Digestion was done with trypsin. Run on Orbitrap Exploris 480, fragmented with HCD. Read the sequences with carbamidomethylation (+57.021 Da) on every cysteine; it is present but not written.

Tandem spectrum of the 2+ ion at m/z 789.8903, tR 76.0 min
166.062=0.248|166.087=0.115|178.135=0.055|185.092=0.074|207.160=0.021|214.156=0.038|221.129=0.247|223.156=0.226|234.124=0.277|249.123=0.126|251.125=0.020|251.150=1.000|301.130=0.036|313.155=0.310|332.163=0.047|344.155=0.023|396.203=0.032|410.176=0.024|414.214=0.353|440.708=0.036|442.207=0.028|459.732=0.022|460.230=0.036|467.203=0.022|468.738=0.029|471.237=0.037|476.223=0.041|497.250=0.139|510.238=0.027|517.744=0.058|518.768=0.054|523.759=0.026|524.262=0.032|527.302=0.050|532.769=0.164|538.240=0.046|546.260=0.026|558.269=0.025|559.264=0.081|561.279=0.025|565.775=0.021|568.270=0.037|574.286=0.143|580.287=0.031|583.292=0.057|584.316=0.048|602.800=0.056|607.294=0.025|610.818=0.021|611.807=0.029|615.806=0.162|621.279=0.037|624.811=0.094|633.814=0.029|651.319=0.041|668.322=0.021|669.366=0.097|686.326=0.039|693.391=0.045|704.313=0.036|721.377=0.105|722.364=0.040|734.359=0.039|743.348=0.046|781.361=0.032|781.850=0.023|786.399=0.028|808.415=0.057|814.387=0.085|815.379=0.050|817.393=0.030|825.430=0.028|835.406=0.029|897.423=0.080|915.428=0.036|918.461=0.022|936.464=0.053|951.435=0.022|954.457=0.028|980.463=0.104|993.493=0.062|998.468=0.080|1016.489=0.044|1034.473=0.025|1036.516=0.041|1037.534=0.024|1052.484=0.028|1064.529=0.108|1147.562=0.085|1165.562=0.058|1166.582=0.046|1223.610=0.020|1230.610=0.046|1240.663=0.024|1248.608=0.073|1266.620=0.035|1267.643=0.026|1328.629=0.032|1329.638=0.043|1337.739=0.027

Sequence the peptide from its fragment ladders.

The precursor ion (m/z 789.8903, charge 2+) has a neutral mass of 1577.766 Da.

The y ions, taken from the C-terminus, build up from water plus a proton (19.018):
y1 166.087: +147.069 = F
y2 313.155: +147.068 = F
y ion 1052.484: +739.329 = a gap of unknown composition
y ion 1328.629: +276.145 = a gap (could be L/I + Y, in either order)
Intact peptide (MH+) less the final y ion: 250.14 = a gap (could be H + L/I, in either order)

b series from the N-terminal end, starting value H+ (1.007):
b2 251.150: +250.143 = a gap (could be H + L/I, in either order)
b3 414.214: +163.064 = Y
b4 527.302: +113.088 = L/I
b5 584.316: +57.014 = G
b6 721.377: +137.061 = H
b7 808.415: +87.038 = S
b8 936.464: +128.049 = Q
b9 993.493: +57.029 = G
b10 1064.529: +71.036 = A
b11 1165.562: +101.033 = T
b12 1266.620: +101.058 = T
From the final b ion to the full peptide (MH+, water subtracted): 294.14 = a gap consistent with F + F

From these steps alone: (250.143 Da)YLGHSQGATTFF. Leu and Ile weigh the same, so both are written L.

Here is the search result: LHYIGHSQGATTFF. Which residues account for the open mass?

LH accounts for the 250.143 gap (calc. 250.143).
Peptide mass: 1577.763 Da (calculated).

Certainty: very high, 99%
Explained peaks:
y(1) 166.09
y(2) 313.16
y(10) 1052.48
y(12) 1328.63
b(2) 251.15
b(3) 414.21
b(4) 527.30
b(5) 584.32
b(6) 721.38
b(7) 808.42
b(8) 936.46
b(8)(2+) 468.74
b(9) 993.49
b(9)(2+) 497.25
b(10) 1064.53
b(10)(2+) 532.77
b(11) 1165.56
b(11)(2+) 583.29
b(12) 1266.62
b(12)(2+) 633.81
y(5)-H2O 568.27
y(10)-H2O 1034.47
y(10)-H2O(2+) 517.74
b(3)-H2O 396.20
b(8)-H2O 918.46
b(8)-H2O(2+) 459.73
b(8)-NH3(2+) 460.23
b(10)-H2O(2+) 523.76
b(10)-NH3(2+) 524.26
b(11)-H2O 1147.56
b(11)-H2O(2+) 574.29
b(12)-H2O 1248.61
b(12)-H2O(2+) 624.81
a(2) 223.16
int TF-CO 221.13
int TF 249.12
int HY 301.13
int SQGA 344.16
int GHSQ 410.18
int HYIG 471.24
y(12)+i 1329.64